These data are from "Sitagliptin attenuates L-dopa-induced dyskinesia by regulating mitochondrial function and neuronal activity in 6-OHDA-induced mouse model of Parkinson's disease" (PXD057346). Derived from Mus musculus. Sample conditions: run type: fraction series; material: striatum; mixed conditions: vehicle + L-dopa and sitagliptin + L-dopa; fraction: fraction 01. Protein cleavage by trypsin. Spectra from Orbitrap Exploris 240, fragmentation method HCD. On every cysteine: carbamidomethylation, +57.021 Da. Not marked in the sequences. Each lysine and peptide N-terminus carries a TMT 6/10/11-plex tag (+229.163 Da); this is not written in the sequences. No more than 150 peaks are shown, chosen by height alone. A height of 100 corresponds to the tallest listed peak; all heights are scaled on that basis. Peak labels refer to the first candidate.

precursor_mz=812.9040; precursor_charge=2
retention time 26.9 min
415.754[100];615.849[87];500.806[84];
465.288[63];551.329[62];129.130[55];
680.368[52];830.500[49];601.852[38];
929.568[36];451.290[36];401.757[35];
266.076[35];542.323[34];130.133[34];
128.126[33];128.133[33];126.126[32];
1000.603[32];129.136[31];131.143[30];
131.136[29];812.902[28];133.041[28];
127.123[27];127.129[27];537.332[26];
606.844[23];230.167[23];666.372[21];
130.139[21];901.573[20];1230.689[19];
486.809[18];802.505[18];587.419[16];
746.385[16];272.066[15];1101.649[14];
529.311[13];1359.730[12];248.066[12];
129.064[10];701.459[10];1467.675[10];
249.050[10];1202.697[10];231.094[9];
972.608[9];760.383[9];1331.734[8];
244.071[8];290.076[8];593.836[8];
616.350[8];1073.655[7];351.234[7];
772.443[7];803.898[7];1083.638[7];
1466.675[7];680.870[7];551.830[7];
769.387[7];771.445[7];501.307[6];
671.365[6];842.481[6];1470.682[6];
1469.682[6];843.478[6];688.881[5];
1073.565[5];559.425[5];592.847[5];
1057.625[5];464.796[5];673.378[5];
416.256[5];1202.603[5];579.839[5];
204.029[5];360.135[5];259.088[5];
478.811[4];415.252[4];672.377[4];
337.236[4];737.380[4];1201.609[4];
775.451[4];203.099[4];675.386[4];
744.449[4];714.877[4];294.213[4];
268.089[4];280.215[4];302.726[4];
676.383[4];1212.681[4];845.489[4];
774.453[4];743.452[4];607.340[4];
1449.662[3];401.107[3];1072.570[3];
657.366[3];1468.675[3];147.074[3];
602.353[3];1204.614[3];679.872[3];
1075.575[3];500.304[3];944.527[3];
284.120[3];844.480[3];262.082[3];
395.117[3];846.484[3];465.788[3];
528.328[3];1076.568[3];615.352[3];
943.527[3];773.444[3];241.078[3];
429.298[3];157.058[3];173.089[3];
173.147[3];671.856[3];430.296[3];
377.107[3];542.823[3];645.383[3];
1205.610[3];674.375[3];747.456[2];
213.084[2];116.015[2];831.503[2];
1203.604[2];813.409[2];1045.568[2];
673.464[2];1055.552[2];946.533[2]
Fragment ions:
126.126  reporter ion
127.123  reporter ion
127.129  reporter ion
128.126  reporter ion
128.133  reporter ion
129.130  reporter ion
129.136  reporter ion
130.133  reporter ion
130.139  reporter ion
131.136  reporter ion
131.143  reporter ion
133.041  Imm-C(cam)
173.089  internal-AT
203.099  internal-TE-CO
213.084  internal-TE-H2O
230.167  cleaved tag
231.094  internal-TE
241.078  internal-EE-H2O
248.066  y2-H2O
259.088  internal-EE
262.082  internal-EC-CO
266.076  y2
272.066  internal-EC-H2O
290.076  internal-EC
360.135  internal-TEE
377.107  y3-H2O
395.117  y3
500.806  b5++
501.307  b5++ M+1
542.323  b6-H2O++
542.823  b6-H2O++ M+1
551.329  b6++
551.830  b6++ M+1
559.425  a1
587.419  b1
606.844  b7-H2O++
615.849  b7++
616.350  b7++ M+1
671.365  b8-H2O++
671.856  b8-NH3++
673.464  a2
680.368  b8++
680.870  b8++ M+1
701.459  b2
760.383  b9++
802.505  a3
803.898  p-H2O++
812.902  p++
813.409  p++ M+1
830.500  b3
831.503  b3 M+1
901.573  a4
929.568  b4
972.608  a5
1000.603  b5
1073.655  a6
1083.638  b6-H2O
1101.649  b6
1202.697  a7
1212.681  b7-H2O
1230.689  b7
1331.734  a8
1359.730  b8
Top hit: KNEVATEECS (confidence 99%)
Formula: C61[13C]8H115N15[15N]2O25S | Cleavages seen: 9 of 9 | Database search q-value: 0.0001 | Source protein: Sentrin-specific protease 8 (Senp8, Q9D2Z4) | Organism: Mus musculus | Precursor neutral mass: 1623.793 Da | Order not fixed by the main ion series: none